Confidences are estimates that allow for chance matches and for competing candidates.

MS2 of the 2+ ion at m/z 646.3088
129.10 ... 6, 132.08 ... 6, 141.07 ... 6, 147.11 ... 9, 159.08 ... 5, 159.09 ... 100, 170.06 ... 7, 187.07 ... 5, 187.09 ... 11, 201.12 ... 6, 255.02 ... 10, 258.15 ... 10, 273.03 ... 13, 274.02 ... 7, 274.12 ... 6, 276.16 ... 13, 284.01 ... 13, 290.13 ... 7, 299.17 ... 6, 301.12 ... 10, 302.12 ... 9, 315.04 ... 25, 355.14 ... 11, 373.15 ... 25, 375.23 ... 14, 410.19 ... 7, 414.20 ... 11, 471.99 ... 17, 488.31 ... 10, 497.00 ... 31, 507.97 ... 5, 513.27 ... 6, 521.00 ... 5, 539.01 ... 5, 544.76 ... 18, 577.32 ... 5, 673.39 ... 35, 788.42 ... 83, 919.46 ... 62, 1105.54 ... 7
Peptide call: ADWMDGQLVEK (firm, 99%)
Mods: none
Molecular formula: C56H86N14O19S
Precursor error: +9.0 ppm
Bonds covered: 8 of 10
Taxon: Homo sapiens
Marked peaks: [(129.10, "y1-H2O"), (147.11, "y1"), (159.08, "a2"), (159.09, "W immonium"), (187.07, "b2"), (258.15, "y2-H2O"), (274.12, "int(DW-CO)"), (276.16, "y2"), (299.17, "int(GQL)"), (301.12, "int(DGQ)"), (302.12, "int(DW)"), (355.14, "b3-H2O"), (373.15, "b3"), (375.23, "y3"), (414.20, "int(DGQL)"), (488.31, "y4"), (544.76, "y9-NH3 2+"), (673.39, "y6"), (788.42, "y7"), (919.46, "y8"), (1105.54, "y9")]

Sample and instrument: Sample: Homo sapiens. Fragmentation: HCD.